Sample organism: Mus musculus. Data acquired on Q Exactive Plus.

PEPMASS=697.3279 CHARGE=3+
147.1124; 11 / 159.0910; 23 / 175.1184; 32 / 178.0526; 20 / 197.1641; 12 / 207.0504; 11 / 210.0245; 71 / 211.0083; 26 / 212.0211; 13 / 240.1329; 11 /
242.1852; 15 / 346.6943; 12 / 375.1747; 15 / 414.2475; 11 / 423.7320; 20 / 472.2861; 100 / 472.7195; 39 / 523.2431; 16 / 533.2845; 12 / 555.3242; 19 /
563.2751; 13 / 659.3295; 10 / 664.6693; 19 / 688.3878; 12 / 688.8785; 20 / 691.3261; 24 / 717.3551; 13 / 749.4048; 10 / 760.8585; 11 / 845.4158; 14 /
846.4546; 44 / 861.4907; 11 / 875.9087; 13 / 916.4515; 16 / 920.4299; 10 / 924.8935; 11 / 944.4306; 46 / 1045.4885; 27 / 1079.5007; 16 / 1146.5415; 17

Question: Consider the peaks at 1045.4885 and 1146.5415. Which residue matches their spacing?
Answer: The step is 101.0530; threonine (T) has residue mass 101.0477 and matches it.

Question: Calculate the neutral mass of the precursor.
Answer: The calculation (m/z − 1.00728) × 3 returns 2088.962 Da.

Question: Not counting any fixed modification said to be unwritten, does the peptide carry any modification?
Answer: Yes. The peptide carries the following: phosphorylation on T14.

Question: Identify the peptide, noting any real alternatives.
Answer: KLSSWDQAETPGHT[Phospho]PSLR (confident)

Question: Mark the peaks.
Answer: {"175.1184": "y1", "472.2861": "y4", "944.4306": "y8", "472.7195": "y8^2", "924.8935": "y16^2", "242.1852": "b2", "717.3551": "b6", "845.4158": "b7", "916.4515": "b8", "1045.4885": "b9", "523.2431": "b9^2", "1146.5415": "b10", "555.3242": "y5-H3PO4", "346.6943": "y6-H3PO4^2", "749.4048": "y7-H3PO4", "846.4546": "y8-H3PO4", "423.7320": "y8-H3PO4^2", "875.9087": "y16-H3PO4^2", "760.8585": "b14-H3PO4^2", "664.6693": "prec-H3PO4^3", "691.3261": "prec-H2O^3", "159.0910": "immonium W"}

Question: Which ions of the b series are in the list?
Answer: b2, b6, b7, b8, b9 and b10.